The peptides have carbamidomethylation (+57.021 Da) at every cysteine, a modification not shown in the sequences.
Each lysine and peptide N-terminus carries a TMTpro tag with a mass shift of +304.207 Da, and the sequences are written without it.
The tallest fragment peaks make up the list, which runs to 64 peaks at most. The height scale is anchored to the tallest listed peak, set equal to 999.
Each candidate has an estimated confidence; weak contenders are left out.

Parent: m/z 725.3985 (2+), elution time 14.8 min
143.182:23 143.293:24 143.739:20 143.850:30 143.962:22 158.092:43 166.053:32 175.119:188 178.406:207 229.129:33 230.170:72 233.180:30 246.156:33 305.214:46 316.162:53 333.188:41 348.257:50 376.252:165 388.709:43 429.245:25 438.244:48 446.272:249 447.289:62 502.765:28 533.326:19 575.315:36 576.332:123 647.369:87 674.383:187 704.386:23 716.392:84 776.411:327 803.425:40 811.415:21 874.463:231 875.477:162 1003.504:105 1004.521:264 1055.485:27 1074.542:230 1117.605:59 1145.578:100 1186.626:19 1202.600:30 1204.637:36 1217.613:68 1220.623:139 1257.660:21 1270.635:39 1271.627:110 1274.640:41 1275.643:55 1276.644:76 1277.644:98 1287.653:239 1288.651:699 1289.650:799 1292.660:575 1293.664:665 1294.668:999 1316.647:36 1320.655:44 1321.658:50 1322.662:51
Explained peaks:
* 175.119 = y1
* 246.156 = y2
* 333.188 = y3
* 446.272 = y4
* 575.315 = y5
* 674.383 = y6
* 803.425 = y7
* 874.463 = y8
* 1003.504 = y9
* 1074.542 = y10
* 376.252 = b1
* 447.289 = b2
* 576.332 = b3
* 647.369 = b4
* 776.411 = b5
* 875.477 = b6
* 1004.521 = b7
* 1117.605 = b8
* 1204.637 = b9
* 158.092 = y1-NH3
* 229.129 = y2-NH3
* 316.162 = y3-NH3
* 429.245 = y4-NH3
* 1186.626 = b9-H2O
* 1257.660 = b10-H2O
* 348.257 = a1
* 716.392 = parent-H2O++
* 305.214 = whole tag
Peptide call: AAEAEVELSAR
Conf.: firm, 99%
Other possibilities: -
Theoretical neutral mass: 1448.7796 Da
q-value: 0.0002
Protein: Aldehyde dehydrogenase family 16 member A1 (ALDH16A1, Q8IZ83)
Residues: 619-629
Species: Homo sapiens
Order not fixed by the main ion series: none

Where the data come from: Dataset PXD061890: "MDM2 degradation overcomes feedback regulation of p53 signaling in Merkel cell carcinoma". Organism(s): Homo sapiens. Digestion of the proteins employed trypsin. Acquisition: HCD on Orbitrap Fusion Lumos.